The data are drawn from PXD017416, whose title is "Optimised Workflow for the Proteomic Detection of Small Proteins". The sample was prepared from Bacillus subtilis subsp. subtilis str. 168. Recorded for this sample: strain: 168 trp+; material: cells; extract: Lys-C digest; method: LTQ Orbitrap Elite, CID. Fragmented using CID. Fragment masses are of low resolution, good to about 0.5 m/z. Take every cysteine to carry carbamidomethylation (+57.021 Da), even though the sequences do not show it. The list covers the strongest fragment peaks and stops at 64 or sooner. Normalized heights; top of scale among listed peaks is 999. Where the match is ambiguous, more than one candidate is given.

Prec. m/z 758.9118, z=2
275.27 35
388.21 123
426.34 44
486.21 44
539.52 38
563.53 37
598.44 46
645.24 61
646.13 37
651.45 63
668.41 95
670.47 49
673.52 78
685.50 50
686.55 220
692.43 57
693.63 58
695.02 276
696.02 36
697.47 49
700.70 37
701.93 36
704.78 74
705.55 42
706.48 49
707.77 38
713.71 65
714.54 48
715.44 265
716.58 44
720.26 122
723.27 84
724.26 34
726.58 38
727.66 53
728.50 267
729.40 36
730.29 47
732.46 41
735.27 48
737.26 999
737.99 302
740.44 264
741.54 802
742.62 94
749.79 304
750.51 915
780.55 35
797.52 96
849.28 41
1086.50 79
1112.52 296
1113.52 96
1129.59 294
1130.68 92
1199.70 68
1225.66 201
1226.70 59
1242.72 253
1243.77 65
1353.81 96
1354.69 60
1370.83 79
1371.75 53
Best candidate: [Carbamyl]-RLLIEEGCDIKK
Reliability: leaning
Also possible: nothing close
Precursor neutral mass: 1515.809 Da
Ions assigned: y_2 (275.27) | y_3 (388.21) | y_6 (720.26) | b_3 (426.34) | b_4 (539.52) | b_5 (668.41) | b_6 (797.52) | b_9 (1129.59) | b_10 (1242.72) | b_11 (1370.83) | b_5-NH3 (651.45) | b_6-NH3 (780.55) | b_9-NH3 (1112.52) | b_10-NH3 (1225.66) | b_11-NH3 (1353.81) | prec-H2O²⁺ (749.79) | b_9-NH3 13C (1113.52) | b_9 13C (1130.68) | b_10-NH3 13C (1226.70) | b_10 13C (1243.77) | b_11-NH3 13C (1354.69) | b_11 13C (1371.75)